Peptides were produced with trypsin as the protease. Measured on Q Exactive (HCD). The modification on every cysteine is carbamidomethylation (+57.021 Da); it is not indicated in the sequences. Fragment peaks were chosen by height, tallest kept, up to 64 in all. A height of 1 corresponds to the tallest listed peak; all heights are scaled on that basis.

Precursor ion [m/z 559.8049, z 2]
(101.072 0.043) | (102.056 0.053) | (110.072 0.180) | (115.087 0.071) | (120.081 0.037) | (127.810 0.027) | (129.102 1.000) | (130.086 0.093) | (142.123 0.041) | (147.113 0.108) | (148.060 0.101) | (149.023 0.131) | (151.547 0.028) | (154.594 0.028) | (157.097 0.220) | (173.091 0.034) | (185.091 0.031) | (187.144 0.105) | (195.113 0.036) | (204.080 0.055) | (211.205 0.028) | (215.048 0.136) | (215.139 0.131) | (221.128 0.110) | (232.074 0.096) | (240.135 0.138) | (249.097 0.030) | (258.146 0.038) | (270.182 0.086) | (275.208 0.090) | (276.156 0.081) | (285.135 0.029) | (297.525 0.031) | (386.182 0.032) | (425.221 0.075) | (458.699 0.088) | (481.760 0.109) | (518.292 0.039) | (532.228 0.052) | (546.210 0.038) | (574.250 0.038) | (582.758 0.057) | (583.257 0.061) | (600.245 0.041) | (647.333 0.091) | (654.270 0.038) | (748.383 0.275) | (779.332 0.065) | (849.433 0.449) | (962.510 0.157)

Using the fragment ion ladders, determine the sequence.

A neutral mass of 1117.595 Da follows from the precursor at m/z 559.8049 with charge 2+.

y series read C-terminus first; origin at water plus a proton (19.018):
y1 147.113: +128.095 = K
y2 275.208: +128.095 = K
y4 518.292: +243.084 = possibly D + Q, or E + N, or G + W
y5 647.333: +129.041 = E
y6 748.383: +101.050 = T
y7 849.433: +101.050 = T
y8 962.510: +113.077 = L/I
Remaining mass between the last y ion and MH+: 156.09 = possibly R, or G + V

The b ions, taken from the N-terminus, build up from a proton (1.007):
b 157.097: +156.090 = possibly R, or G + V
b 270.182: +113.085 = L/I

So far the sequence reads {156.090}LTTE{243.084}KK, with masses in place of the unread parts. L is written for L/I.

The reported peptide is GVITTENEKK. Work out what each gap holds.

156.090: GV, 156.090 by calculation
243.084: NE, 243.086 by calculation
Its calculated mass is 1117.598 Da, and the precursor gives 1117.595.

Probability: 0.99
Explained peaks: 102.056 Imm-E, 129.102 a2, 130.086 y1-NH3, 147.113 y1, 157.097 b2, 187.144 int IT-CO, 215.139 int IT, 240.135 int EK-H2O, 258.146 int EK, 270.182 b3, 275.208 y2, 425.221 y7(2+), 481.760 y8(2+), 518.292 y4, 647.333 y5, 748.383 y6, 849.433 y7, 962.510 y8